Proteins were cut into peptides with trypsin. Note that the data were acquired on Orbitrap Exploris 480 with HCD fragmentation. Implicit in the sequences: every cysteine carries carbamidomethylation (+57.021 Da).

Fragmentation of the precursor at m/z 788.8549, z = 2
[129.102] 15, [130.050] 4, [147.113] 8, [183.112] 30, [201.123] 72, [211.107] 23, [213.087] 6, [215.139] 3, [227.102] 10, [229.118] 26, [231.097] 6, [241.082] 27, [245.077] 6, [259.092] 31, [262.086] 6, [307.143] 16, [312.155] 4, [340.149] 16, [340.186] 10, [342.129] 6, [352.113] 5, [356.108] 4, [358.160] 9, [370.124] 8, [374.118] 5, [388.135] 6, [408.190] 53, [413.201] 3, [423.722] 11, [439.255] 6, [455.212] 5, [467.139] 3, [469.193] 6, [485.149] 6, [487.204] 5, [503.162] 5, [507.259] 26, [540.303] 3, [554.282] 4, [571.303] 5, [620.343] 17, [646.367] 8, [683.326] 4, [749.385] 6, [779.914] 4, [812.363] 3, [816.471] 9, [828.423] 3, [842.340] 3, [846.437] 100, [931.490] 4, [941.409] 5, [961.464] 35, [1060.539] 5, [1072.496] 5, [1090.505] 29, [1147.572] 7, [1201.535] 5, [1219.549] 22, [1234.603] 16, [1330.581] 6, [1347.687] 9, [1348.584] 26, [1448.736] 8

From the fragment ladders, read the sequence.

The neutral mass is 1575.695 Da for the 2+ precursor at m/z 788.8549.

With water plus a proton (19.018) as the starting point, the y ladder from the C-terminus reads:
y1 147.113: +128.095 = K
y2 307.143: +160.030 = C(+57.02)
y3 408.190: +101.047 = T
y4 507.259: +99.069 = V
y5 620.343: +113.084 = L/I
y6 749.385: +129.042 = E
y7 846.437: +97.052 = P
y8 961.464: +115.027 = D
y9 1090.505: +129.041 = E
y10 1219.549: +129.044 = E
y11 1348.584: +129.035 = E
Beyond the last y ion, up to the whole peptide (MH+): 228.12 = a gap that fits D + L/I, or E + V (order open)

In the b series, reading runs from the N-terminus and begins at a proton (1.007):
b2 229.118: +228.111 = a gap that fits D + L/I, or E + V, or M + P (order open)
b3 358.160: +129.042 = E
b4 487.204: +129.044 = E

So far the sequence reads (228.111 Da)EEEDPELVTCK, with masses in place of the unread parts. Leu and Ile weigh the same, so both are written L.

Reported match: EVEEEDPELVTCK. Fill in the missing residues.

228.111 = EV (calculated 228.111)
Calculated mass 1575.697 Da; observed 1575.695 Da.

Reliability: 99%
Assigned peaks: 129.102 -> y1-H2O, 147.113 -> y1, 201.123 -> a2, 211.107 -> b2-H2O, 213.087 -> int DP, 227.102 -> int PE, 229.118 -> b2, 231.097 -> int EE-CO, 241.082 -> int EE-H2O, 245.077 -> int ED, 259.092 -> int EE, 262.086 -> int TC, 307.143 -> y2, 340.149 -> b3-H2O, 340.186 -> int PEL, 342.129 -> int EDP, 356.108 -> int EED-H2O, 358.160 -> b3, 370.124 -> int EEE-H2O, 374.118 -> int EED, 388.135 -> int EEE, 408.190 -> y3, 423.722 -> y7^2+, 439.255 -> int PELV, 455.212 -> int DPEL, 469.193 -> b4-H2O, 487.204 -> b4, 503.162 -> int EEED, 507.259 -> y4, 540.303 -> int PELVT, 620.343 -> y5, 749.385 -> y6, 828.423 -> y7-H2O, 846.437 -> y7, 961.464 -> y8, 1072.496 -> y9-H2O, 1090.505 -> y9, 1201.535 -> y10-H2O, 1219.549 -> y10, 1330.581 -> y11-H2O, 1348.584 -> y11